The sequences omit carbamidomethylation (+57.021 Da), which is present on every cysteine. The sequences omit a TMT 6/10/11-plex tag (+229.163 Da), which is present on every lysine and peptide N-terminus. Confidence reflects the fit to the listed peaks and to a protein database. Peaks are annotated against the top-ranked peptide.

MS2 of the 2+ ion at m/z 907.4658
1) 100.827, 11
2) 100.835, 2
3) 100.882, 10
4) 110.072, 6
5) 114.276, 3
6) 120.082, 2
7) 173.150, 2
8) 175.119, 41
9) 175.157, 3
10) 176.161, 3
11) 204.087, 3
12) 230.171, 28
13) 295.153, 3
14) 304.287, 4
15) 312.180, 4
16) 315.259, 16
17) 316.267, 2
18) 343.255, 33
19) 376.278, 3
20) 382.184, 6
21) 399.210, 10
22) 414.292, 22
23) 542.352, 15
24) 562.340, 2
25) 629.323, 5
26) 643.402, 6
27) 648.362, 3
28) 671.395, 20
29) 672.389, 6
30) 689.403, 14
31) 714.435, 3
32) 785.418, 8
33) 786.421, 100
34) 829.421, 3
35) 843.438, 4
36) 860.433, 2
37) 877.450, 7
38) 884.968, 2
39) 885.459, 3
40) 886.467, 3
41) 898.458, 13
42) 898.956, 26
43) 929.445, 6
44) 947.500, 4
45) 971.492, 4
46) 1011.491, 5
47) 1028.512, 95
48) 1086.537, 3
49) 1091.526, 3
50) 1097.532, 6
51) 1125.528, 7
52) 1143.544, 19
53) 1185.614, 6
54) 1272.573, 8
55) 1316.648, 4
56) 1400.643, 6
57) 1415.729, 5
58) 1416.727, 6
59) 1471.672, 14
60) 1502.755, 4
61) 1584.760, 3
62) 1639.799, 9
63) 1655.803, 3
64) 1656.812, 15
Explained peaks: y1 = 175.119 | y2 = 312.180 | y3 = 399.210 | y5 = 629.323 | y7 = 785.418 | y8 = 971.492 | y9 = 1028.512 | y10 = 1143.544 | y11 = 1272.573 | y12 = 1400.643 | y13 = 1471.672 | b1 = 343.255 | b2 = 414.292 | b3 = 542.352 | b4 = 671.395 | b5 = 786.421 | b6 = 843.438 | b8 = 1086.537 | b9 = 1185.614 | b10 = 1316.648 | b11 = 1415.729 | b12 = 1502.755 | b13 = 1639.799 | y2-NH3 = 295.153 | y3-NH3 = 382.184 | y10-H2O = 1125.528 | a1 = 315.259 | a4 = 643.402 | parent-H2O++ = 898.458 | parent-NH3++ = 898.956 | immonium H = 110.072 | cleaved tag = 230.171 | b11 isotope = 1416.727
Possible sequences:
1. LAQEN[+0.9840]GWGVMVSHR [0.99]
Mods: deamidation on N5
Elemental formula: C76[13C]4H125N22[15N]O23S
Calculated mass: 1812.9144 Da
Mass error: +1.5 ppm
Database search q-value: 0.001
Source protein: Gamma-enolase (Eno2, P07323)
Protein positions: 359-372
Taxon: Rattus norvegicus
Neutral mass: 1812.917 Da

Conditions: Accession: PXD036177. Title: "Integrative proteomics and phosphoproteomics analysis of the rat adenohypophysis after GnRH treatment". Species of origin: Rattus norvegicus. The sample: material: adenohypophysis; multiplexed conditions: negative control and GnRH (gonadorelin) treated. Proteins were cut into peptides with trypsin. Instrument = Q Exactive HF; fragmentation = HCD.